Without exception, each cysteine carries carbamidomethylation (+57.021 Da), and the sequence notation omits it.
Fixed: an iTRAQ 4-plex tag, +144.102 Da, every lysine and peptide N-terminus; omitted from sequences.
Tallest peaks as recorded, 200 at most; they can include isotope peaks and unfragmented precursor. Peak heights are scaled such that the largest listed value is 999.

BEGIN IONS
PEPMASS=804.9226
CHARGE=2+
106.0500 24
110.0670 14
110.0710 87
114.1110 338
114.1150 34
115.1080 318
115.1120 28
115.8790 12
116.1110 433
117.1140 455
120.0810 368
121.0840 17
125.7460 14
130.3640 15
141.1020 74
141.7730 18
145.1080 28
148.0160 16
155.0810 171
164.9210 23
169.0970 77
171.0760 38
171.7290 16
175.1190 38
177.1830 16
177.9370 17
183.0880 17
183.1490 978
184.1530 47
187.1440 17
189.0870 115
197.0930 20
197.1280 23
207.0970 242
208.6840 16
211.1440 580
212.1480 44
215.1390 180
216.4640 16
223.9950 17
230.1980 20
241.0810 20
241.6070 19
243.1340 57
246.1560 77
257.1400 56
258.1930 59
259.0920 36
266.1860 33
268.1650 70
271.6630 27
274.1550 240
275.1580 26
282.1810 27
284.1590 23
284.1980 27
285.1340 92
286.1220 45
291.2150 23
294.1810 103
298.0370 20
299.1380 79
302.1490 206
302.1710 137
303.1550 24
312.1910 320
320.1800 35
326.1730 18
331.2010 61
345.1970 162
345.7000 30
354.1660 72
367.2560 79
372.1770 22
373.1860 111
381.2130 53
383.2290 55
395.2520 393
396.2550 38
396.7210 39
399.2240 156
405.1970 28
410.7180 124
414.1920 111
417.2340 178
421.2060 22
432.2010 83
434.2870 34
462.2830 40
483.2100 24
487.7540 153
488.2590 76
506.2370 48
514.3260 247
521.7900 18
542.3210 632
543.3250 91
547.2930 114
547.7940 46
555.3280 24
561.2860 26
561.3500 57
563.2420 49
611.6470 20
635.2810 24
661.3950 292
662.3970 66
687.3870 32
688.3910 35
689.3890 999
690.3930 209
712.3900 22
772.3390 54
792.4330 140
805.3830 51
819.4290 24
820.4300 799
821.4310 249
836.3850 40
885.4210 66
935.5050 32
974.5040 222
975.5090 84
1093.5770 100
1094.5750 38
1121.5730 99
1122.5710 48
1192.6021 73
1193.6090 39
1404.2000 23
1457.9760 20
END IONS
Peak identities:
y1	106.0500
y2	207.0970
y3	320.1800
y4	417.2340
b1	258.1930
b2	395.2520
b3	542.3210
b4	689.3890
b5	820.4300
b7	974.5040
b7++	487.7540
b8	1121.5730
b8++	561.2860
b9	1192.6021
y2-H2O	189.0870
y3-H2O	302.1710
y4-H2O	399.2240
a1	230.1980
a2	367.2560
a3	514.3260
a4	661.3950
a5	792.4330
a8	1093.5770
int AP-CO	141.1020
int PG	155.0810
int AP	169.0970
int PL-CO	183.1490
int LT-CO	187.1440
int LT-H2O	197.1280
int PL	211.1440
int LT	215.1390
int HF-CO	257.1400
int APL	282.1810
int HF	285.1340
int MPG	286.1220
int PLT-H2O	294.1810
int PGF	302.1490
int PLT	312.1910
int PGFA	373.1860
int APLT	383.2290
int HFF	432.2010
int HFFM	563.2420
immonium H	110.0710
immonium F	120.0810
whole tag	145.1080
reporter ion	114.1110
reporter ion	114.1150
reporter ion	115.1080
reporter ion	115.1120
reporter ion	116.1110
reporter ion	117.1140
immonium F iso1	121.0840
int PL-CO iso1	184.1530
int PL iso1	212.1480
int PGF iso1	303.1550
b2 iso1	396.2550
b7++ iso1	488.2590
b3 iso1	543.3250
a4 iso1	662.3970
b4 iso1	690.3930
b5 iso1	821.4310
b7 iso1	975.5090
a8 iso1	1094.5750
b8 iso1	1122.5710
b9 iso1	1193.6090
Matches:
1. LHFFMPGFAPLTS (almost certain)
Modifications: only the fixed ones | Elemental formula: C76[13C]3H113N16[15N]O17S | Monoisotopic mass: 1607.8292 Da | Matched intensity: 81% | Bond coverage: 11 of 12 | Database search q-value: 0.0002 | Measured neutral mass: 1607.831 Da | Termini: one end was not made by the enzyme | Residues the ladder does not order: P6-G7

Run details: The material is from Mus musculus. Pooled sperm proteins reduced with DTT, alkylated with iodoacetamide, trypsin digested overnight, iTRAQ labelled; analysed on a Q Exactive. Experimental condition: material: sperm; itraq mix: Cmtm4 knockout and wild type. Peptides were generated by digestion with trypsin. The instrument was Q Exactive.